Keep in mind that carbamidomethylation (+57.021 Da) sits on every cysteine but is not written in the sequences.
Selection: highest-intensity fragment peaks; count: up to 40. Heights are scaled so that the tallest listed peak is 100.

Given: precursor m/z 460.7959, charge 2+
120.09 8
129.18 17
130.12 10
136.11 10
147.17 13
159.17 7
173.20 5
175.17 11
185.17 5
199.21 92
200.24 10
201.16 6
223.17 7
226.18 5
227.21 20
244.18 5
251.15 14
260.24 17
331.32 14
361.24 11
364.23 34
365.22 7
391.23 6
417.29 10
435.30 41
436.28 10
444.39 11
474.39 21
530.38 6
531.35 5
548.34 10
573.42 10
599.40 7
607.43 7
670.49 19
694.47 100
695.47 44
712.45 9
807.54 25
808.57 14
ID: IISYLAIK
Confidence: 0.99
Lower-ranked matches: nothing close
PTMs: none
Formula: C45H77N9O11
Monoisotopic mass: 919.5743 Da
Error: +3.2 ppm
Matched intensity: 56%
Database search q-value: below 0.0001
Source protein: Adenylosuccinate synthetase (purA, A9A3Q4)
Protein positions: 19-26
Taxon: Nitrosopumilus maritimus
Residues the ladder does not order: none
Fragment annotation: [(129.18, "y1-H2O"), (136.11, "Imm-Y"), (147.17, "y1"), (199.21, "a2"), (227.21, "b2"), (260.24, "y2"), (331.32, "y3"), (444.39, "y4"), (607.43, "y5"), (694.47, "y6"), (695.47, "y6 isotope"), (807.54, "y7"), (808.57, "y7 isotope")]

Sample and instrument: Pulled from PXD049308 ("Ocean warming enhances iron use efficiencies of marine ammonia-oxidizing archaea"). The biological material was derived from Nitrosopumilus maritimus SCM1. Sample details: strain: SCM1; material: whole cells; medium: trace metal clean medium with 1 mM ammonia. The proteins underwent trypsin digestion. Note that the instrument was Orbitrap Fusion. The fragment scans are low resolution (about ±0.5 m/z).